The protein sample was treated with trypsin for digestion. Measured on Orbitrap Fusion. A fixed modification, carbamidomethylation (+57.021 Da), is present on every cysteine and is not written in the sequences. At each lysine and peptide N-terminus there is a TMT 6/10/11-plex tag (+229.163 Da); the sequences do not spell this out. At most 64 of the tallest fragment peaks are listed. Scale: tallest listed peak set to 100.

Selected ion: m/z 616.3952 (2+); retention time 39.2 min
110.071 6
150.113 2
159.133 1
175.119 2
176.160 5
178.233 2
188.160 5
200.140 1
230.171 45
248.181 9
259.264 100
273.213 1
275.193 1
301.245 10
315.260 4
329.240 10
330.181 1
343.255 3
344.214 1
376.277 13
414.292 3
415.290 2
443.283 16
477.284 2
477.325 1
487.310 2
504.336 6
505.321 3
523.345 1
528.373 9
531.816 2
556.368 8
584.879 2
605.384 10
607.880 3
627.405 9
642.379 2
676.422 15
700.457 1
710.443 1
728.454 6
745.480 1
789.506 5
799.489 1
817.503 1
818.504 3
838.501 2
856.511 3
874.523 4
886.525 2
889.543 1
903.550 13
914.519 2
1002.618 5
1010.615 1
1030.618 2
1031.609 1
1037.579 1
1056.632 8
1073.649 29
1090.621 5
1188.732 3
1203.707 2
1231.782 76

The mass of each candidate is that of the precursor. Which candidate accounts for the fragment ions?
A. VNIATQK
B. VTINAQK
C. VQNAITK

The answer is VNIATQK, option A.

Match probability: 99%
Assigned peaks: y1 = 376.277, y2 = 504.336, y3 = 605.384, y4 = 676.422, y5 = 789.506, y6 = 903.550, b1 = 329.240, b2 = 443.283, b3 = 556.368, b4 = 627.405, b5 = 728.454, b6 = 856.511, y2-NH3 = 487.310, y6-NH3 = 886.525, b5-H2O = 710.443, b6-H2O = 838.501, a1 = 301.245, a2 = 415.290, a3 = 528.373, a5 = 700.457, parent-NH3^2 = 607.880, parent = 1231.782, cleaved tag = 230.171